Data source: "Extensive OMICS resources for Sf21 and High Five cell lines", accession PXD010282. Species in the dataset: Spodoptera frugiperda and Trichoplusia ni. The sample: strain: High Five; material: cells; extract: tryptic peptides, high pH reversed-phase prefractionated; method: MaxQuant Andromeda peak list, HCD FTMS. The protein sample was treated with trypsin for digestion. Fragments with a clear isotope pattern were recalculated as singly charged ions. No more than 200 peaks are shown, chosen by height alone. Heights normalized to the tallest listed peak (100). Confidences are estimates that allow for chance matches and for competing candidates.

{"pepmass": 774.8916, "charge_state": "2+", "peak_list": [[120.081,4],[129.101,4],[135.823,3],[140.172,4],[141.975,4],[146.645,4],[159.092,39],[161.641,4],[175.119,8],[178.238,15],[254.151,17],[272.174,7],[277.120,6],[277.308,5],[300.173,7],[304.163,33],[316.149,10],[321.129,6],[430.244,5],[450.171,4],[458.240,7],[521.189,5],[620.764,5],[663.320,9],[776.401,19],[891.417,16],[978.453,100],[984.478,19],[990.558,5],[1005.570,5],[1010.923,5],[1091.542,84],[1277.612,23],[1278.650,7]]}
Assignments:
imm W 159.092
y1 175.119
b3-H2O 254.151
internal LW-CO 272.174
internal LW 300.173
y2 304.163
internal LSD 316.149
a4 430.244
b4 458.240
y5 663.320
y7 891.417
y8 978.453
y9 1091.542
y10 1277.612
Peptide call: ASLWLSDLLMDER
Certainty: 0.99
Modified residues: none
Theoretical neutral mass: 1547.7654 Da
Precursor mass error: +2.1 ppm
Intensity explained: 73%
Bond coverage: 7 of 12
Neutral mass: 1547.769 Da
Order not fixed by the main ion series: A1-L3, D7-L8, L9-D11